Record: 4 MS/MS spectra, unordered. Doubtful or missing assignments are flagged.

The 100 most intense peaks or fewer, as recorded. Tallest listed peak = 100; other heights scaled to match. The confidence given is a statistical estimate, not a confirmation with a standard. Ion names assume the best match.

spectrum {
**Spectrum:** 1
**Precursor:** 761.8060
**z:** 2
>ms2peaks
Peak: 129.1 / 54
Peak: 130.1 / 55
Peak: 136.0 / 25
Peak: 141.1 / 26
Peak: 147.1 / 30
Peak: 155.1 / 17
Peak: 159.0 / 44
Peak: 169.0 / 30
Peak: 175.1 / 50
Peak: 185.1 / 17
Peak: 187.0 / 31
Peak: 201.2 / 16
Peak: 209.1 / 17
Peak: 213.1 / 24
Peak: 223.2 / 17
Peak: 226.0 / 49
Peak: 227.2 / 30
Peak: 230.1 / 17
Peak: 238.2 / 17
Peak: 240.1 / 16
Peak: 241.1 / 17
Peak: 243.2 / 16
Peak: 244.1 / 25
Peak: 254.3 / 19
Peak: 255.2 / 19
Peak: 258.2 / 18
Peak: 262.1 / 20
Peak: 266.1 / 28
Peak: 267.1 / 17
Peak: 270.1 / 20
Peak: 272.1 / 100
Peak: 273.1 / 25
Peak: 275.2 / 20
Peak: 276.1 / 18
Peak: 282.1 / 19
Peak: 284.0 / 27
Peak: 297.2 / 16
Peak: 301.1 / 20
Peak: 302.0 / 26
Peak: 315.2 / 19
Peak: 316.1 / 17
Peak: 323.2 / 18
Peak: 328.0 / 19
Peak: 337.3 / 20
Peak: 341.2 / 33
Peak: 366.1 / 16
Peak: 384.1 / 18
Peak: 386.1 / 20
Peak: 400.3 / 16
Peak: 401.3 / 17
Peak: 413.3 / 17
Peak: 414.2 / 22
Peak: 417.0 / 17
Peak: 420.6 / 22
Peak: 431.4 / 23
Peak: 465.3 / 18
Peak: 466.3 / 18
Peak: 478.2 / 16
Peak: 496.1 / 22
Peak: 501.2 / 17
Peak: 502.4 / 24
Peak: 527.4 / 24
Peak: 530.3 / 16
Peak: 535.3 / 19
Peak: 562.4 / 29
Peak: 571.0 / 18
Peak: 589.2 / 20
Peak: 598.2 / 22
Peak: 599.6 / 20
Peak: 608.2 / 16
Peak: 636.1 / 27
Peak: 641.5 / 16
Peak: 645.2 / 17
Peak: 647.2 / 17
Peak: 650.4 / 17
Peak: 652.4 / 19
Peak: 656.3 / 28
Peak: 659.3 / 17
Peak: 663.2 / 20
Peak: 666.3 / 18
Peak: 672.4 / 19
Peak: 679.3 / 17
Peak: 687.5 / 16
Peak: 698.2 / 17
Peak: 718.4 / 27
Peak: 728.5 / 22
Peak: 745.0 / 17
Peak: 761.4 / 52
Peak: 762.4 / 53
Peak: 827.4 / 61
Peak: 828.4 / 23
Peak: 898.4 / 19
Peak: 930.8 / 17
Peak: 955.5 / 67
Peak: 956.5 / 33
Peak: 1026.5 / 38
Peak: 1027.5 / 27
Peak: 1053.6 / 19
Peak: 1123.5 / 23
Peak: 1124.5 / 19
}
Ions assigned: y1 (175.1) | y2 (272.1) | y3 (401.3) | y4 (530.3) | y5 (659.3) | b2 (187.0) | b3 (302.0) | b7 (598.2) | y7-H3PO4 (827.4) | y8-H3PO4 (898.4) | y9-H3PO4 (955.5) | y10-H3PO4 (1026.5) | y11-H3PO4 (1123.5) | b2-H2O (169.0) | b3-H2O (284.0) | b8-H2O (679.3) | a2 (159.0) | y9++ or b6 (527.4) | y7-H3PO4 M+1 (828.4) | y9-H3PO4 M+1 (956.5) | y10-H3PO4 M+1 (1027.5)
Best hit: GEDPAGAVS[Phospho]EEEPR
Assignment confidence: very strong, 99%
Other candidates: none in contention
Error: -0.7 ppm
Order not shown by the fragments: G1-E2, P4-A7, V8-S9

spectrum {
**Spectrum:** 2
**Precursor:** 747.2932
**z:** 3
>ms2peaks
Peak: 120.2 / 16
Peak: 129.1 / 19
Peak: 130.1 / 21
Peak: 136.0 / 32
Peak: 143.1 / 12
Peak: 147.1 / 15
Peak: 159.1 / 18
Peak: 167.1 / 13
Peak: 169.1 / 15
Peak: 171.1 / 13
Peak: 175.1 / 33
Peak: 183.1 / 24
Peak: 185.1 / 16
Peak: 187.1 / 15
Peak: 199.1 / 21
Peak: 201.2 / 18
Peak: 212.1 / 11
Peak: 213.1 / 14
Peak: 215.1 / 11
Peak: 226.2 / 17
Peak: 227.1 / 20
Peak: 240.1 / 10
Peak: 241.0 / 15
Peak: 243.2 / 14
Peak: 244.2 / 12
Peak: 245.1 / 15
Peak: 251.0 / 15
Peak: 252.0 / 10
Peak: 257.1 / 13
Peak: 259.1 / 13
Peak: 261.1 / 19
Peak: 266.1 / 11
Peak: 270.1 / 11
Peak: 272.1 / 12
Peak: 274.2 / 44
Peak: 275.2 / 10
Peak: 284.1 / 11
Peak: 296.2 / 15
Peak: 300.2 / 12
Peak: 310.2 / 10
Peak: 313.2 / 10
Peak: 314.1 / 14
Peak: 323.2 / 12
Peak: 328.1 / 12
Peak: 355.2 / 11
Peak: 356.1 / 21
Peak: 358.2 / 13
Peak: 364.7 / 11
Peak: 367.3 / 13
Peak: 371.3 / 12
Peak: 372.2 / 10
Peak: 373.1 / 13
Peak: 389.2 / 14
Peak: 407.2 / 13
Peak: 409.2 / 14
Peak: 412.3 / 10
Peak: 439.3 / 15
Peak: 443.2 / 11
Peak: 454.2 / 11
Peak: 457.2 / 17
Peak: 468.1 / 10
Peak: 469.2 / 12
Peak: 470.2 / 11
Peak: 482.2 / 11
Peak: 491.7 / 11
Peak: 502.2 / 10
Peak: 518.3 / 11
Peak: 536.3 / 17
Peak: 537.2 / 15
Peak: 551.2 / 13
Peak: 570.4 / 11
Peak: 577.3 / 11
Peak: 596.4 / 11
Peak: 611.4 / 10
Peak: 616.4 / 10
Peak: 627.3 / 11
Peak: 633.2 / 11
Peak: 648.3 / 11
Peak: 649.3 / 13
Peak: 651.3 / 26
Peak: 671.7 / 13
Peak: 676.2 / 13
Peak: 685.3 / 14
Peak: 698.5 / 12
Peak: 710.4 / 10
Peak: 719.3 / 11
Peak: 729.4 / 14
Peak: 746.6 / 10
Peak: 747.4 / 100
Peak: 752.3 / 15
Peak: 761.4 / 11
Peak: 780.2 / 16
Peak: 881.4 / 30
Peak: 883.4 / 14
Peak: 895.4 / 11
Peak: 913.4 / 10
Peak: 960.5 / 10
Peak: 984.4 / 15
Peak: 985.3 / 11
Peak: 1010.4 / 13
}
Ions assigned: none
Best hit: no confident match

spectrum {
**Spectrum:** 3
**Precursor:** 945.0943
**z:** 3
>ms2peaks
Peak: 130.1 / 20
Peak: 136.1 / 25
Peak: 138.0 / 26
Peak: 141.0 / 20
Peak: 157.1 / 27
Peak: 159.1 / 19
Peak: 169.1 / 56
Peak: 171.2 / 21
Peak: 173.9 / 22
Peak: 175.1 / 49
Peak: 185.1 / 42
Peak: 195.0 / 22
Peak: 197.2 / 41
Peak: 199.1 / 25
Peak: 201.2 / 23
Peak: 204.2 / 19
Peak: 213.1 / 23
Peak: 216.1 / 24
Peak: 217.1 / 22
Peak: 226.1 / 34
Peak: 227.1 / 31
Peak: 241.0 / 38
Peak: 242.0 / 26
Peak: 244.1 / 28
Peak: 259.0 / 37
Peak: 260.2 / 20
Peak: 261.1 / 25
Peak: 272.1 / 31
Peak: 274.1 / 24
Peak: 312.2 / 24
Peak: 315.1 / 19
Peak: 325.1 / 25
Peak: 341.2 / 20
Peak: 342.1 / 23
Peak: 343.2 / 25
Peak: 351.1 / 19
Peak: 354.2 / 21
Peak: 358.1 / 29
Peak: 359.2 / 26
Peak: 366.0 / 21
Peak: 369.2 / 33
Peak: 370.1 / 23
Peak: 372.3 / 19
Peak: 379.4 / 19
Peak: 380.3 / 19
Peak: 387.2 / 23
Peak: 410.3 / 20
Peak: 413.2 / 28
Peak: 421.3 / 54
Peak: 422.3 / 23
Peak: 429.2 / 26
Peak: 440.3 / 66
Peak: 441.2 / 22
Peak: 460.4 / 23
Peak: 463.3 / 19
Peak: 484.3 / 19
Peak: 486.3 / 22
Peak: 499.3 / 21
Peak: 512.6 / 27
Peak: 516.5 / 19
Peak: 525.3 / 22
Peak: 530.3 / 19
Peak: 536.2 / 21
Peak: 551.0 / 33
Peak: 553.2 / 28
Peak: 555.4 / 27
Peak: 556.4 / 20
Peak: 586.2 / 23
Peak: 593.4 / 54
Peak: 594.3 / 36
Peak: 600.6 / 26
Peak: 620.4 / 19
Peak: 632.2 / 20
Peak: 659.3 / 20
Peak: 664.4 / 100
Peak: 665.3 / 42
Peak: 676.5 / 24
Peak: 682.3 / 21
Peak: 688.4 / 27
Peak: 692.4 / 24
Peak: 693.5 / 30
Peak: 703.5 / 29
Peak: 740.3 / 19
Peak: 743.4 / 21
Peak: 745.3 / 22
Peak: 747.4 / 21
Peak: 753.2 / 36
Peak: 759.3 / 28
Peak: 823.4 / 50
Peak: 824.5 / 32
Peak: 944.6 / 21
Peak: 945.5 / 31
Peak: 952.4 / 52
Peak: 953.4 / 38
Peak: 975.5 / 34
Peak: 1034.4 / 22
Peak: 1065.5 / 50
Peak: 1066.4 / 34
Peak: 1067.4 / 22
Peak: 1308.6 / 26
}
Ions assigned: y1 (175.1) | y3 (421.3) | y4 (536.2) | y5 (593.4) | y6 (692.4) | y7 (823.4) | y8 (952.4) | y9 (1065.5) | y10 (1308.6) | y12++ (753.2) | b3 (272.1) | b4 (387.2) | b8 (743.4) | y1-H2O (157.1) | b2-H2O (197.2) | b4-H2O (369.2) | a3 (244.1) | y7 M+1 (824.5) | y8 M+1 (953.4) | y9 M+1 (1066.4)
Best hit: ITGDLDAGAQEEEPVY[Phospho]IEMVGDVFR
Assignment confidence: very strong, 98%
Other candidates: none in contention
Error: +1.6 ppm
Order not shown by the fragments: I1-G3, L5-G8, A9-E13, P14-V15, V23-F24

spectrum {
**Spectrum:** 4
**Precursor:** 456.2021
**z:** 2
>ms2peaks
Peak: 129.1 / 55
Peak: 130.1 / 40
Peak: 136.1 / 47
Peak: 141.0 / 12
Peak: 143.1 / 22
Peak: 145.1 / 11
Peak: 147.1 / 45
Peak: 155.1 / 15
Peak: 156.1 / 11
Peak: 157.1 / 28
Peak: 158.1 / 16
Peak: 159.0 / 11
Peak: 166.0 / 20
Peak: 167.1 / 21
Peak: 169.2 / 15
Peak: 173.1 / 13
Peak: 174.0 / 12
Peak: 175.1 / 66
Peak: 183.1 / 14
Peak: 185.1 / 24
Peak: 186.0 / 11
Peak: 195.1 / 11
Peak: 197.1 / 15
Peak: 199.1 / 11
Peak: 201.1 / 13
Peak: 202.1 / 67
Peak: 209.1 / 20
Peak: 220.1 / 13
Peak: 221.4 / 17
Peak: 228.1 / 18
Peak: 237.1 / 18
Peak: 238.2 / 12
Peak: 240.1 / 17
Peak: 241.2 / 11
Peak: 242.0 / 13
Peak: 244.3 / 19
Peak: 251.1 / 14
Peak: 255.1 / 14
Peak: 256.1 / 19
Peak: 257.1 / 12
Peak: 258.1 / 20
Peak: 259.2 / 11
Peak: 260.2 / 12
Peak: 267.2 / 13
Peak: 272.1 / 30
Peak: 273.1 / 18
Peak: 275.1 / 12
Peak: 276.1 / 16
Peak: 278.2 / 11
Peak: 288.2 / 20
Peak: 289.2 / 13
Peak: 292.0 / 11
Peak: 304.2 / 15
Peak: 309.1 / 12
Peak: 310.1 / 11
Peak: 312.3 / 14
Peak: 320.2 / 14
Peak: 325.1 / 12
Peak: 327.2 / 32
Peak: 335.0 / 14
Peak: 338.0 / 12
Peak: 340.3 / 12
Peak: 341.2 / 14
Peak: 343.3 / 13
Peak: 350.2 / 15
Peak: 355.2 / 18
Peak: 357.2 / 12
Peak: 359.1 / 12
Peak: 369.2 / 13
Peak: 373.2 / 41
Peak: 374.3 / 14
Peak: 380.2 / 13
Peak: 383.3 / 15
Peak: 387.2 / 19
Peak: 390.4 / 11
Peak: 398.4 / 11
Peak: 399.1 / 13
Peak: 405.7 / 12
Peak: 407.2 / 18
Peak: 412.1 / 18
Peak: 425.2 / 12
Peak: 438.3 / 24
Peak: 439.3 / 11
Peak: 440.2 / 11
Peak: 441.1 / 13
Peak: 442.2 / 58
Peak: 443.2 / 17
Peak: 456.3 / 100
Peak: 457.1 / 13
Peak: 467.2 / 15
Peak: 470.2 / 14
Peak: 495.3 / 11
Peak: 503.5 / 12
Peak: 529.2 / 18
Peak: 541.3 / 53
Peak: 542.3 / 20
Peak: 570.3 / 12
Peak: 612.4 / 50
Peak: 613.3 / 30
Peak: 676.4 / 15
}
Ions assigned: y1 (175.1) | y2 (276.1) | y3 (373.2) | b2 (202.1) | y1-H2O (157.1) | y4-H3PO4 (442.2) | y5-H3PO4 (541.3) | y6-H3PO4 (612.4) | b2-NH3 (185.1) | b3-H2O (255.1) | b3-NH3 (256.1) | b5-H3PO4 (441.1) | y3 M+1 (374.3) | y4-H3PO4 M+1 (443.2) | y5-H3PO4 M+1 (542.3)
Best hit: SNAVS[Phospho]PTR
Assignment confidence: very strong, 98%
Other candidates: none in contention
Error: -1.4 ppm
Order not shown by the fragments: S1-N2, A3-S5

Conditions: The sample derives from Mus musculus. Note that the instrument was Orbitrap Fusion Lumos. Fragment m/z values are accurate only to about 0.5.